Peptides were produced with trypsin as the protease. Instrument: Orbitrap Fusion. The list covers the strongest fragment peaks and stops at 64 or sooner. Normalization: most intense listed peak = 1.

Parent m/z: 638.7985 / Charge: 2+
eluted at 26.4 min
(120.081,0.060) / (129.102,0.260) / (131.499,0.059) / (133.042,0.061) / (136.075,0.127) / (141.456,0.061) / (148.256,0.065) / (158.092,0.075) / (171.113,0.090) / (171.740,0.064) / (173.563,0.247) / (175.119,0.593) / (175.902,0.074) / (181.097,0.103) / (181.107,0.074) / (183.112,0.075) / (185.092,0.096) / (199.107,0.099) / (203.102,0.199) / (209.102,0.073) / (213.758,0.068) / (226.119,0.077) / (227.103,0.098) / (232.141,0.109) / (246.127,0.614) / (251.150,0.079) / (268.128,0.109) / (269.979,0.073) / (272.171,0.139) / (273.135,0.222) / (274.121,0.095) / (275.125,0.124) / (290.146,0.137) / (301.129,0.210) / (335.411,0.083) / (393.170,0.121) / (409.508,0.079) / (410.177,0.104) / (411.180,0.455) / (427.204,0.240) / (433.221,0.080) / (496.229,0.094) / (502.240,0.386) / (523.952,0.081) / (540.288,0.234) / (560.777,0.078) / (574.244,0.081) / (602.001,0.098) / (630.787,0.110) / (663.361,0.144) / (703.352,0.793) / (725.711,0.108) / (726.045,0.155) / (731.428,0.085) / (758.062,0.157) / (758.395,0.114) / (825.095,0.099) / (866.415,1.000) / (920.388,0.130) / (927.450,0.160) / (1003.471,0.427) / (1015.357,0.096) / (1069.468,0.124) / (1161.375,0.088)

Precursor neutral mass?
Take the m/z, subtract 1.00728, multiply what remains by 2, and you get 1275.582 Da.

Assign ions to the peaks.
133.042: a1
136.075: imm(Y)
158.092: y1-17
175.119: y1
246.127: a2
251.150: int LH
273.135: int HY-28
274.121: b2
290.146: y2
301.129: int HY
393.170: b3-18
410.177: y3-17
411.180: b3
427.204: y3
502.240: y7^2+
540.288: y4
574.244: b4
703.352: y5
866.415: y6
1003.471: y7

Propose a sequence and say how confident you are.
C(+57.02)LHYYIHDR
Est. probability: 0.99

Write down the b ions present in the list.
b2, b3 and b4.

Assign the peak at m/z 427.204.
m/z 427.204 is labelled y3, which refers to the last 3 residues (HDR), charge 1+.

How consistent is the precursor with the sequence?
The m/z should be 638.7982 in theory, so the error is +0.4 ppm.